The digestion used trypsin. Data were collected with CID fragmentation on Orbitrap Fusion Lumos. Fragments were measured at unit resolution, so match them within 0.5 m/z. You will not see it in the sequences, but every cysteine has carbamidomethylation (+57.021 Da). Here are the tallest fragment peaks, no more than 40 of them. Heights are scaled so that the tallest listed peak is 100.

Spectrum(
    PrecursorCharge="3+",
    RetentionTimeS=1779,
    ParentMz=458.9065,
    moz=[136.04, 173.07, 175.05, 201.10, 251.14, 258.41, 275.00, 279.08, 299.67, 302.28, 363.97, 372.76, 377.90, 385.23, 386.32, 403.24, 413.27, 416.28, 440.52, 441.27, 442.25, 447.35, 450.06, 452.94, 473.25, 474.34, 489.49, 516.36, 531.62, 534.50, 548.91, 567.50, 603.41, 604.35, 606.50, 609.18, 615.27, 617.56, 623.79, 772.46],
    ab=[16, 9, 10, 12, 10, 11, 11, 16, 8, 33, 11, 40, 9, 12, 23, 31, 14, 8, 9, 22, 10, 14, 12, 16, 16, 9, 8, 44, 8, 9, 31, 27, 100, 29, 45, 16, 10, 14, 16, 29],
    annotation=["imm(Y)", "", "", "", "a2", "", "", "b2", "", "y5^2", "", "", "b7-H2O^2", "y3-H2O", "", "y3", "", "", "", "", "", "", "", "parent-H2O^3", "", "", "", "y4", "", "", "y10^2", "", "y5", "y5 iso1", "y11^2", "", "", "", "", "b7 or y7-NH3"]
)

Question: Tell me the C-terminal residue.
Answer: K, that is, lysine.

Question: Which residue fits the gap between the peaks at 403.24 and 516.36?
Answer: The observed gap, 113.12, agrees with the residue mass of leucine or isoleucine (L/I), 113.08.

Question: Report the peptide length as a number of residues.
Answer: Peptide length = 12 residues.

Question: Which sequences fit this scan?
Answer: YDLHGSVSLQQK (prob. 99%)

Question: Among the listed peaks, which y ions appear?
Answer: y3, y4, y5, y10 and y11.

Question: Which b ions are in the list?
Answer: b2.